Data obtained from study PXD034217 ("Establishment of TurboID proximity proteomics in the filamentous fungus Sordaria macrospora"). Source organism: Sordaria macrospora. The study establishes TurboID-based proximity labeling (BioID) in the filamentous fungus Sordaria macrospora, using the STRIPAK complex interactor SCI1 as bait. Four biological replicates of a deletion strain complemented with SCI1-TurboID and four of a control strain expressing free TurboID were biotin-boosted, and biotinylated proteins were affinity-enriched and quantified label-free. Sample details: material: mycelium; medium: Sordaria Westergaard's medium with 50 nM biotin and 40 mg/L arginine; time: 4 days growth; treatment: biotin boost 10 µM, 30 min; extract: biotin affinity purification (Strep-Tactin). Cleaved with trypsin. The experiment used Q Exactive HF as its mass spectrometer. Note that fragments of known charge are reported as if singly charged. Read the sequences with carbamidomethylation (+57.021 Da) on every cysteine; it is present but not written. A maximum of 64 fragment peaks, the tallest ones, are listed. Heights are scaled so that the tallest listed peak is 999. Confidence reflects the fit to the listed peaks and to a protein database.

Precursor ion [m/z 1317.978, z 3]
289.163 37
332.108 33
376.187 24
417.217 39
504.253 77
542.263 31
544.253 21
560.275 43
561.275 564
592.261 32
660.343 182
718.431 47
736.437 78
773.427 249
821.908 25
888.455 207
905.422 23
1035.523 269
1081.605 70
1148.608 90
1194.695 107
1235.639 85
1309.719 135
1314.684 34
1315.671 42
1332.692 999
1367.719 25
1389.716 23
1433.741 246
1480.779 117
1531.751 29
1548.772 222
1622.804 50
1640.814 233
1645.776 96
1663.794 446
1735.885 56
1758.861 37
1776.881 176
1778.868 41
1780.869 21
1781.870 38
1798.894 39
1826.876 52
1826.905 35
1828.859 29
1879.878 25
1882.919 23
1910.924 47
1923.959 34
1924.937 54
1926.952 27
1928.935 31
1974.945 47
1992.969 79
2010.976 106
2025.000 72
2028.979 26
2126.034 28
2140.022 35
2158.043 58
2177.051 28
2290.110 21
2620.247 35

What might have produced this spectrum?
LASLLTHPTFIDGNCWTTFIDDTPSLFDLVGSQNR [99%]

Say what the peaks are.
289.163  y2
332.108  int DDT
376.187  int FID
417.217  y3
504.253  y4
544.253  y5-NH3
560.275  int PSLFD
561.275  y5
660.343  y6
718.431  b7-H2O
736.437  b7
773.427  y7
888.455  y8
1035.523  y9
1081.605  b10
1148.608  y10
1194.695  b11
1235.639  y11
1309.719  b12
1314.684  y12-H2O
1315.671  y12-NH3
1332.692  y12
1433.741  y13
1480.779  b14
1531.751  y14-NH3
1548.772  y14
1622.804  b15-H2O
1640.814  b15
1645.776  y15-H2O
1663.794  y15
1758.861  y16-H2O
1776.881  y16
1910.924  b17-NH3
1923.959  y17
2010.976  b18-H2O
2025.000  y18
2028.979  b18
2126.034  y19
2158.043  b19-H2O
2620.247  b23

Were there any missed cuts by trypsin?
There are none.

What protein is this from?
Pyruvate carboxylase (SMACR_05967, A0A8S8ZUM7), residues 426 to 460.